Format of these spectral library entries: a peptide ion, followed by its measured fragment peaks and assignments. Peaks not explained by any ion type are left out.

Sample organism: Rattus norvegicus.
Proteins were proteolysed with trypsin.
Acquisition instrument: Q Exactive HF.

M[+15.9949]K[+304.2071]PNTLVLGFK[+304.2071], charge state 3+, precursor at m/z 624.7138
655.410, 100 "y_3" / 768.494, 73 "y_4" / 580.345, 68 "b_2" / 451.320, 51 "y_1" / 313.151, 34 "int PNT" / 305.214, 29 "intact tag" /
598.389, 28 "y_2" / 295.140, 27 "int PNT-H2O" / 867.563, 26 "y_5" / 212.103, 25 "int PN" / 516.346, 20 "b_2-CH4SO" / 892.488, 16 "b_5" /
1005.572, 14 "b_6" / 874.477, 13 "b_5-H2O" / 120.081, 13 "imm. F" / 426.235, 12 "int PNTL" / 494.283, 10 "b_6-H2O++" / 552.350, 8 "a_2" /
977.577, 7 "a_6" / 727.442, 7 "b_4-CH4SO" / 1104.640, 6 "b_7"
Conf.: 0.99